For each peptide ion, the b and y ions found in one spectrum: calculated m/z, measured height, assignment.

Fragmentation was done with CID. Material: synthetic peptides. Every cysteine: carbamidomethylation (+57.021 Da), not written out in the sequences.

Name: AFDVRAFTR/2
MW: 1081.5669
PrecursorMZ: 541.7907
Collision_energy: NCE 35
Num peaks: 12
175.119 2 y1
325.690 1 y5++
334.140 2 b3
375.224 100 y6++
423.235 1 y3
433.208 3 b4
494.272 5 y4
506.272 1 y8++
589.309 1 b5
807.415 1 b7
864.469 1 y7
908.462 3 b8

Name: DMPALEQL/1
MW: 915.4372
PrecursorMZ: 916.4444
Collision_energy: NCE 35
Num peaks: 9
389.203 3 y3
415.165 2 b4
502.287 6 y4
528.249 14 b5
573.324 1 y5
657.291 38 b6
670.377 100 y6
785.350 79 b7
801.417 5 y7

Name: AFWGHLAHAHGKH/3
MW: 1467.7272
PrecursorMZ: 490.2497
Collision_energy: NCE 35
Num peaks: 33
156.077 43 y1
171.100 1 y3++
219.113 11 b2
239.630 2 y4++
275.148 5 y5++
284.172 6 y2
341.193 4 y3
343.678 4 y6++
356.682 3 b6++
379.196 6 y7++
392.200 2 b7++
405.192 7 b3
460.730 18 b8++
462.214 13 b4
478.252 39 y4
496.248 3 b9++
504.268 23 y9++
532.779 47 y10++
549.289 13 y5
564.778 21 b10++
593.289 21 b11++
599.273 10 b5
625.818 100 y11++
657.336 97 b12++
686.348 6 y6
699.352 6 y12++
712.357 7 b6
757.385 4 y7
783.394 5 b7
870.469 2 y8
920.453 3 b8
991.490 2 b9
1128.549 1 b10

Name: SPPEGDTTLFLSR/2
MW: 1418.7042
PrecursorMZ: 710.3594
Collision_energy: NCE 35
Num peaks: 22
262.151 3 y2
282.145 1 b3
375.235 6 y3
411.187 5 b4
468.209 2 b5
522.303 15 y4
583.236 8 b6
618.317 100 y11++
635.388 12 y5
666.843 49 y12++
684.284 3 b7
736.435 6 y6
785.331 3 b8
837.483 16 y7
898.415 7 b9
952.510 8 y8
1009.531 24 y9
1045.484 4 b10
1138.574 10 y10
1158.568 5 b11
1235.627 81 y11
1245.600 1 b12